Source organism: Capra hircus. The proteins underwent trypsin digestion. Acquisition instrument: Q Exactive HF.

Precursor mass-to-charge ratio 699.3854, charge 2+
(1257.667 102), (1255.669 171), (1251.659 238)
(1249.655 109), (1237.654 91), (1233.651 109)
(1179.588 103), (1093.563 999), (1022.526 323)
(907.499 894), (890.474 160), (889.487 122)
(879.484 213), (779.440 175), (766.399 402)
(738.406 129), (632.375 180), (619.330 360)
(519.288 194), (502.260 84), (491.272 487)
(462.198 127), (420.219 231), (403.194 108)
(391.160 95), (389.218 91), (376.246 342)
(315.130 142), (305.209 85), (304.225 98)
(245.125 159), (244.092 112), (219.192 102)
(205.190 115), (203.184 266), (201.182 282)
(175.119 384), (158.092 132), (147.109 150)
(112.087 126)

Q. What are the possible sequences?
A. (+304.21)-ADQFLVGTSR, 99%

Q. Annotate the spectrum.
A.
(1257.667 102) unassigned, (1255.669 171) unassigned, (1251.659 238) unassigned
(1249.655 109) unassigned, (1237.654 91) unassigned, (1233.651 109) unassigned
(1179.588 103) unassigned, (1093.563 999) unassigned, (1022.526 323) y9
(907.499 894) y8, (890.474 160) y8-NH3, (889.487 122) y8-H2O
(879.484 213) b5, (779.440 175) y7, (766.399 402) b4
(738.406 129) a4, (632.375 180) y6, (619.330 360) b3
(519.288 194) y5, (502.260 84) y5-NH3, (491.272 487) b2
(462.198 127) unassigned, (420.219 231) y4, (403.194 108) y4-NH3
(391.160 95) internal DQF, (389.218 91) internal QFL, (376.246 342) b1
(315.130 142) unassigned, (305.209 85) unassigned, (304.225 98) unassigned
(245.125 159) y2-NH3, (244.092 112) internal DQ, (219.192 102) unassigned
(205.190 115) unassigned, (203.184 266) unassigned, (201.182 282) unassigned
(175.119 384) y1, (158.092 132) y1-NH3, (147.109 150) unassigned
(112.087 126) imm R-NH3

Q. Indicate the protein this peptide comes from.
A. Echinoderm microtubule-associated protein-like 4 (EML4, A0A452F0E0), residues 588 to 597 (not unique: other genes encoding it, 1).